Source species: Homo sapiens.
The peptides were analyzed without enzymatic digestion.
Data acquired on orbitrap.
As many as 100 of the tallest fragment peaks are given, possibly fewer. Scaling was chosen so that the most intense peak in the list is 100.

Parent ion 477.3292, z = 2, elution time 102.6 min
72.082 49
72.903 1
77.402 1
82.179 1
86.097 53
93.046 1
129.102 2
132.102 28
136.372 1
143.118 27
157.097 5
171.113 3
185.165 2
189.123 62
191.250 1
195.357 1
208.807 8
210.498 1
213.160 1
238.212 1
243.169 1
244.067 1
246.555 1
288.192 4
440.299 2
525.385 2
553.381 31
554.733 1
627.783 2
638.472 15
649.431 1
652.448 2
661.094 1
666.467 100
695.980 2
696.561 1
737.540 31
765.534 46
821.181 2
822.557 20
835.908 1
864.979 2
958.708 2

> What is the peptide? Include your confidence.
VRALILVGL, probable, 85%

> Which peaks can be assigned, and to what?
b6 = 666.467 | y2 = 189.123 | immonium L/I = 86.097 | immonium V = 72.082 | b7 = 765.534 | b5 = 553.381 | a7 = 737.540 | y1 = 132.102 | b8 = 822.557 | a6 = 638.472 | VG internal = 157.097 | y3 = 288.192 | y2-H2O = 171.113 | b4 = 440.299 | LV-CO internal = 185.165 | VG-CO internal = 129.102 | a5 = 525.385 | LV internal = 213.160